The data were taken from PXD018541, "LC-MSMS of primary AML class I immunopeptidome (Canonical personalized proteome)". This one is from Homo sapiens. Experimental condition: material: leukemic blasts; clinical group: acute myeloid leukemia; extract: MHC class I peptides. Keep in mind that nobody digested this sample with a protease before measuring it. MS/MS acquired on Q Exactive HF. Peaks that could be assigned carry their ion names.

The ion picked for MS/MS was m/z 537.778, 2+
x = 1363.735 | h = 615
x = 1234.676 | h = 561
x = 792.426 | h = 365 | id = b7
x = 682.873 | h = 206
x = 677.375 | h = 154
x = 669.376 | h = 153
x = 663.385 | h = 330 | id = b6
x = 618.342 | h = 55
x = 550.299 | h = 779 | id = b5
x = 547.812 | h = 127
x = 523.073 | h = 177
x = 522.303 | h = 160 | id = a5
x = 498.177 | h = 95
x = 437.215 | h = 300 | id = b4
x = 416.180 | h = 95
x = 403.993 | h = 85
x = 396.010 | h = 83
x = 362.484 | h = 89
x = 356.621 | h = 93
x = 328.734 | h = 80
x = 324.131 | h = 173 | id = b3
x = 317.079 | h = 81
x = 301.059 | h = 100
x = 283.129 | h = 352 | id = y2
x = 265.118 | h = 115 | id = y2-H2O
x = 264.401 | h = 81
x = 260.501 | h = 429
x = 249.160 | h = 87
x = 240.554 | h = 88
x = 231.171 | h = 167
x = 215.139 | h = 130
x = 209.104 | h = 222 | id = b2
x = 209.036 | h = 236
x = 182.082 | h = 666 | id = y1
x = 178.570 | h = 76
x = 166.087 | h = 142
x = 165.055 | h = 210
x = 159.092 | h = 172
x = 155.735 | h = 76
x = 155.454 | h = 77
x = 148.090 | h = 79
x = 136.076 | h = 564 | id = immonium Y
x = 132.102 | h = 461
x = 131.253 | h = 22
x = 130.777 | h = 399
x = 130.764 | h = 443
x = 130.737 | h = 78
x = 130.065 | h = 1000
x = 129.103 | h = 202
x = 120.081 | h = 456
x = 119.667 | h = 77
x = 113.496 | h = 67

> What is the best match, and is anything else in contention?
* HADILLETY (very high, 99%)